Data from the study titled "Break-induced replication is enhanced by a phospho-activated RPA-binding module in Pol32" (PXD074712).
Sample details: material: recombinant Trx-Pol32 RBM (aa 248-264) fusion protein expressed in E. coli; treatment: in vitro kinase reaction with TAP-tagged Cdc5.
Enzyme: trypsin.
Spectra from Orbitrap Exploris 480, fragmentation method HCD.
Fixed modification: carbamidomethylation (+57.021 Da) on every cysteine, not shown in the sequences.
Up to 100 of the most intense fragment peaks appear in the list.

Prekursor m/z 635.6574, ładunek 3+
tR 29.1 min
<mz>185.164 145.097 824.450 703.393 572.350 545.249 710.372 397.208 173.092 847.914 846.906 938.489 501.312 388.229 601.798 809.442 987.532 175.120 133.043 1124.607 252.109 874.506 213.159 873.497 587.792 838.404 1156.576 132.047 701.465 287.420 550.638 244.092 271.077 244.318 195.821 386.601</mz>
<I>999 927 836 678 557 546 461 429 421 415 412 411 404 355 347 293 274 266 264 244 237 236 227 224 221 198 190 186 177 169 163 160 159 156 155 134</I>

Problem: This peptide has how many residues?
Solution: 18 residues long.

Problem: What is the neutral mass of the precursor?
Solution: 1903.950 Da, i.e. (m/z − 1.00728) × 3.

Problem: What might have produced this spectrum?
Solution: LVGEHNMHNGLMAIAAAR
ID confidence: almost certain, 99%

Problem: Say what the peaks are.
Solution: 175.120 [y1] | 185.164 [a2] | 213.159 [b2] | 252.109 [int. HN] | 388.229 [y4] | 501.312 [y5] | 545.249 [b10++] | 572.350 [y6] | 601.798 [b11++] | 703.393 [y7] | 838.404 [y16-NH3++] | 846.906 [y16++] | 873.497 [y9] | 874.506 [y9 13C] | 987.532 [y10] | 1124.607 [y11]